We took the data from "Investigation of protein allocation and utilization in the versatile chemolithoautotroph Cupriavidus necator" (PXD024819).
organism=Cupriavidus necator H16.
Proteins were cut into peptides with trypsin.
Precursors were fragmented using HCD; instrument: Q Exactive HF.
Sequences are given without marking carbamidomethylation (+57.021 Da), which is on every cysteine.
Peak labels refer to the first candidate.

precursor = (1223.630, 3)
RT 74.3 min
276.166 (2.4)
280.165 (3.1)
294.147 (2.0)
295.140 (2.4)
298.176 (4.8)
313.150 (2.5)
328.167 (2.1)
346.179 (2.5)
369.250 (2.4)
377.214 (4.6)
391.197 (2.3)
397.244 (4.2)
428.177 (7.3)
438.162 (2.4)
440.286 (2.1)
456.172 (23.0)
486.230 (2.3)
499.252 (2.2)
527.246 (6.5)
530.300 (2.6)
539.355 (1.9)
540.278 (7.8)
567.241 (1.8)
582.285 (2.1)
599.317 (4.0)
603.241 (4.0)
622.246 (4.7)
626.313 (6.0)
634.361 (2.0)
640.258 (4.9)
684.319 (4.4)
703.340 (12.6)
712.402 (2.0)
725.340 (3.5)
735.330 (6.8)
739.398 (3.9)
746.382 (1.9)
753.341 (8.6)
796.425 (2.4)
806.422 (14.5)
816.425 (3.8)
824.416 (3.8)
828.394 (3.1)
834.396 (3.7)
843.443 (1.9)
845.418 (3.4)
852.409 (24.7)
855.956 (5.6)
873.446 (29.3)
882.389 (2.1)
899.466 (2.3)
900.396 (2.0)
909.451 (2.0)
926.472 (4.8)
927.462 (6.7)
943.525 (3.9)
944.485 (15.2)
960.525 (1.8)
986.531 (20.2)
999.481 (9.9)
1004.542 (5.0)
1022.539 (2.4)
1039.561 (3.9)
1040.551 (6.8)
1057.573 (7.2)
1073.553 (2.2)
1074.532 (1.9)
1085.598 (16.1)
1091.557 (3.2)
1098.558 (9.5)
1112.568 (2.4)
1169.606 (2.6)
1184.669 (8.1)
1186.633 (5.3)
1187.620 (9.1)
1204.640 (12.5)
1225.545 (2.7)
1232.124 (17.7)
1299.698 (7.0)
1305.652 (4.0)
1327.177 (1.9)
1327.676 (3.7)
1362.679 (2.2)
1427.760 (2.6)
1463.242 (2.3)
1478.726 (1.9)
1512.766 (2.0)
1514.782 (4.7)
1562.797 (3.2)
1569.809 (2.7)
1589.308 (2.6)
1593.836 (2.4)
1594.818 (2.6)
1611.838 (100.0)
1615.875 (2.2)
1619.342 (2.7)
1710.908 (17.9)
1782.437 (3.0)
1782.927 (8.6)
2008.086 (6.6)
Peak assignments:
mz,ion
294.147,y2+ +M[+15.9949]K
634.361,y5+ +NLI
1362.679,y11+
1562.797,y13+ +SI
999.481,b8+
1098.558,b9+ +V
1327.177,y24-NH3++
1569.809,y28-NH3++
1327.676,y24-NH3++ 13C
Proposed sequence: LREDWGLEVPLAQTIEGAQSIEDEELLNLIM[+15.9949]K 60%
Observed mass: 3667.868 Da